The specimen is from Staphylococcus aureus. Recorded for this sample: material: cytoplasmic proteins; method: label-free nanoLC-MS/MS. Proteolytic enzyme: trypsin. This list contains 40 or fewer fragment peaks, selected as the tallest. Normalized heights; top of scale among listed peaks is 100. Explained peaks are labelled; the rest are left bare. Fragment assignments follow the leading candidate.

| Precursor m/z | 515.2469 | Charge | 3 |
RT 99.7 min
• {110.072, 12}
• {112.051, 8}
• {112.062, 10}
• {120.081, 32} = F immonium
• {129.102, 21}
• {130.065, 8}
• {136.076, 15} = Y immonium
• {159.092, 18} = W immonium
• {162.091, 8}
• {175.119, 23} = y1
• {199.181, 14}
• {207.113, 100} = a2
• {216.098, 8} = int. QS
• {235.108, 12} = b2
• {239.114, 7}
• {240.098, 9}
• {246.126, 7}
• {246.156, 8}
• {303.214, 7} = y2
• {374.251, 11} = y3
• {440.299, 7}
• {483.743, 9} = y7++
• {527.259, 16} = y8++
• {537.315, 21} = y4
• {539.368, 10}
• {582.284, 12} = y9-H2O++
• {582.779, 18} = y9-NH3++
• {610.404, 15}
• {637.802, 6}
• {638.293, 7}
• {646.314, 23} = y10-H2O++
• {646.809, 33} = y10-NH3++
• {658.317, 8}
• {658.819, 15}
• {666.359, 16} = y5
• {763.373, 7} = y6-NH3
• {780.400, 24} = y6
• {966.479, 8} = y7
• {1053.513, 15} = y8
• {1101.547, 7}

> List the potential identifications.
SFQQSWNEYAKR - confident

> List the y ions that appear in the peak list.
y1, y2, y3, y4, y5, y6, y7 and y8.

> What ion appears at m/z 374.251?
The m/z 374.251 peak is y3, meaning the last 3 residues (AKR), charge 1+.

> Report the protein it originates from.
Hydroxymethylglutaryl-CoA synthase (mvaS, A0A380DX60), residues 208 to 219; number of other genes with the same peptide: 1.